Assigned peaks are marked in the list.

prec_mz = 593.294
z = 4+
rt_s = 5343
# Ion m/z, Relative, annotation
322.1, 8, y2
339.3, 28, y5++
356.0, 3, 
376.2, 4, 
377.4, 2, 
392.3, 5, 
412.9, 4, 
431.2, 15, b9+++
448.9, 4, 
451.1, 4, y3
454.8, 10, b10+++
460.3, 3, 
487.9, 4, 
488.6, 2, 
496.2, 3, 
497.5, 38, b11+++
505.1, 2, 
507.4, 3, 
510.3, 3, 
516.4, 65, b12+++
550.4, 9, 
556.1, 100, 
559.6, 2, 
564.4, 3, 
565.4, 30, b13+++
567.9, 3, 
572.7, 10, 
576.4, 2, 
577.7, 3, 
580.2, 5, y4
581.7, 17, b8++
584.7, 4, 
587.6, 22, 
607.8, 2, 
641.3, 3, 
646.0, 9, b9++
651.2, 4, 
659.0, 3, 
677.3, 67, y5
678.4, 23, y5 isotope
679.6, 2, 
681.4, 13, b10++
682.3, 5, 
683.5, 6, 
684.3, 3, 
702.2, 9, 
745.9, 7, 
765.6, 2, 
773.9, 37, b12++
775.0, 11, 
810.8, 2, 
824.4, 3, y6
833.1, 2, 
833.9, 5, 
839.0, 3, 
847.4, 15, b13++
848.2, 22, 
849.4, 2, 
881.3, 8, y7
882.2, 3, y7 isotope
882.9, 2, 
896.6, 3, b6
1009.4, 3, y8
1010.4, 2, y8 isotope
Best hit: (+229.16)-GVMEHLEHQAQGFPEEFR [very strong]
Mods: a TMT 6/10/11-plex tag on the N-terminus | Elemental formula: C102[13C]4H157N28[15N]O31S | Monoisotopic mass: 2369.1426 Da | Share of listed intensity explained: 58% | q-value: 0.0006 | Protein's organism: Mus musculus | Measured neutral mass: 2369.147 Da

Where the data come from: Organisms in this study: Homo sapiens and Mus musculus. The sample: material: hippocampus; tmt channels: Ubqln2 knockout and wild type littermates mixed; method: TMT10-plex SPS-MS3, Orbitrap Fusion; fraction: 2. Protein cleavage by trypsin. Which fragmentation method? CID. MS2 resolution: low (0.5 m/z tolerance).